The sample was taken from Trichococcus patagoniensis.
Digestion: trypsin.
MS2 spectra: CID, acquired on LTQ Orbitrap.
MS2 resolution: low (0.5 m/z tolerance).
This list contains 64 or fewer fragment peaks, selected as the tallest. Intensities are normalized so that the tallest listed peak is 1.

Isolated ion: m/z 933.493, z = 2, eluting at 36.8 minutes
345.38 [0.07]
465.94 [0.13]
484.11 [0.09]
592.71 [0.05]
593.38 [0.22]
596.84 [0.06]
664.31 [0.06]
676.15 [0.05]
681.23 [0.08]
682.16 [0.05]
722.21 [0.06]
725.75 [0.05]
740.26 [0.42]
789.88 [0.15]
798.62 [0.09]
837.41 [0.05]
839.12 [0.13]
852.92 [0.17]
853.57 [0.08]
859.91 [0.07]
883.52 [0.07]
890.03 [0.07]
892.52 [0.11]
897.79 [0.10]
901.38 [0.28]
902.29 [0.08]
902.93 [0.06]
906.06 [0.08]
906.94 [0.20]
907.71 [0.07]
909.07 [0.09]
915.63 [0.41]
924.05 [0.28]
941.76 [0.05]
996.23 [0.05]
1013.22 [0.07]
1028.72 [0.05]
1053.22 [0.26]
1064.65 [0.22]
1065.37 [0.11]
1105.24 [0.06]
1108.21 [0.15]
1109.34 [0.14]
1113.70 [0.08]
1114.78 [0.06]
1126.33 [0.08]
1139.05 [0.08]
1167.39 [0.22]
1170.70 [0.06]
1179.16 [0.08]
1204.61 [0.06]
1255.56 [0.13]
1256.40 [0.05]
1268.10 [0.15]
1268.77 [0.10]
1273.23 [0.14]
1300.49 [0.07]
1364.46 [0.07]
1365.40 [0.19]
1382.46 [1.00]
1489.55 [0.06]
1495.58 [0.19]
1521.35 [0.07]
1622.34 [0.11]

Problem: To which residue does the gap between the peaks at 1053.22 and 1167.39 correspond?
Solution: The difference is 114.17, which corresponds to asparagine (N), residue mass 114.04.

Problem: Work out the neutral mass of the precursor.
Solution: It comes to 1864.971 Da, via (m/z − 1.00728) × 2.

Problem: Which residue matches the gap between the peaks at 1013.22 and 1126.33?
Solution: The observed gap, 113.11, agrees with the residue mass of leucine or isoleucine (L/I), 113.08.

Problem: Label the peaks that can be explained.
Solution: 1382.46: y12, 740.26: y6, 1053.22: y9, 1167.39: y10, 593.38: y5, 1495.58: y13, 1365.40: y12-NH3, 789.88: y14-H2O^2+, 465.94: b5-H2O, 1255.56: b12-H2O, 798.62: y14^2+, 484.11: b5, 1126.33: b11, 681.23: b7-H2O, 1364.46: y12-H2O, 1013.22: b10, 722.21: y6-H2O, 996.23: b10-NH3

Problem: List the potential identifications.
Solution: LGVTINTNEALFTM[Oxidation]TPK
Match confidence: 99%

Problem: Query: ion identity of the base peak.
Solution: At m/z 1382.46: y12, corresponding to the last 12 residues (NTNEALFTMTPK), charge 1+.

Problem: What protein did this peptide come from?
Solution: D-aspartate ligase (C8U37_101106, A0A2T5IR18), residues 328 to 344.

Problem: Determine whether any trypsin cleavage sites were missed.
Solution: No missed cleavages.

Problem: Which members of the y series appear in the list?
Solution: y5, y6, y9, y10, y12, y13 and y14.